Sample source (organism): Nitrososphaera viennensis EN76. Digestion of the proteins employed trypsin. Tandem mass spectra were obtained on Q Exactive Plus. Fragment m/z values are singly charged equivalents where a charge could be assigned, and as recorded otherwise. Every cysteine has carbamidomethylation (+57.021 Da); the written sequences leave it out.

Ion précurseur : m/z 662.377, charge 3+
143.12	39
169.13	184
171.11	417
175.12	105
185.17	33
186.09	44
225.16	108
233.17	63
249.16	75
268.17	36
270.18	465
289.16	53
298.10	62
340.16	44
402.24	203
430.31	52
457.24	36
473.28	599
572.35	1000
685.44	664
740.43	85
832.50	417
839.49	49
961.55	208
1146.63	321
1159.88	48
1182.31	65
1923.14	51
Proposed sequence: VAVIGATGAVGQEFIVALNR
Confidence in the match: secure
Formula: C89H149N25O26
Share of listed intensity explained: 84%
Backbone bonds with an ion: 12 of 19
Protein's organism: Nitrososphaera viennensis
Observed mass: 1984.109 Da
Residues whose order the peaks leave open: V1-A2, I4-A9, G11-Q12
Annotation:
y5 572.35
y6 685.44
y4 473.28
b3 270.18
b2 171.11
y7 832.50
y10 1146.63
y8 961.55
y3 402.24
y1 175.12
b9 740.43
y2 289.16
internal-GQ 186.09
a2 143.12